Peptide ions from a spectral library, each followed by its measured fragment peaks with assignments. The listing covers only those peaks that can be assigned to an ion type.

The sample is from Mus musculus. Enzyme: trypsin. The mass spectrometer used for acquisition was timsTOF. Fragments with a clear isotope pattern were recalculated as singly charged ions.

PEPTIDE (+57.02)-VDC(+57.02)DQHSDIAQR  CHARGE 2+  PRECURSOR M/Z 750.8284
110.072 86 immonium H
129.102 999 a1
175.119 231 y1
244.130 115 a2
272.125 260 b2
276.066 34 int(DC(+57.02))
303.180 70 y2
374.214 162 y3
404.121 27 int(C(+57.02)DQ)
413.711 18 y7²⁺
432.157 47 b3
469.230 52 y8-NH3²⁺
487.299 250 y4
535.252 12 y9²⁺
547.184 64 b4
602.325 101 y5
606.270 68 y10-H2O²⁺
606.763 23 y10-NH3²⁺
615.268 165 y10²⁺
664.269 19 y11-NH3²⁺
675.242 53 b5
689.358 395 y6
784.304 35 a6
812.298 30 b6
826.417 359 y7
937.455 70 y8-NH3
954.477 111 y8
1014.369 82 b8
1069.495 86 y9
1127.440 23 b9
1229.532 134 y10
1344.565 411 y11
ID confidence: probable

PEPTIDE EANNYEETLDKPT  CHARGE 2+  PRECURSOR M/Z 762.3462
136.076 608 immonium Y
173.093 189 a2
183.077 215 b2-H2O
199.107 99 y2-H2O
201.086 204 b2
217.118 999 y2
297.119 181 b3-H2O
330.165 119 int(TLD)
345.213 204 y3
411.163 139 b4-H2O
412.145 102 b4-NH3
460.238 95 y4
573.316 116 y5
574.217 201 b5-H2O
674.368 126 y6
932.468 230 y8
1209.552 117 y10
ID confidence: confident

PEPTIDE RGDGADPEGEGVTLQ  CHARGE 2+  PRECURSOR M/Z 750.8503
130.050 397 y1-NH3
147.076 999 y1
242.150 388 y2-H2O
260.160 403 y2
387.187 907 int(EGVT)
572.243 946 b6
798.335 183 b8
984.398 293 b10
1041.423 297 b11
1112.499 137 a12
1140.488 316 b12
1223.530 198 b13-H2O
1241.539 411 b13
1354.621 125 b14
ID confidence: confident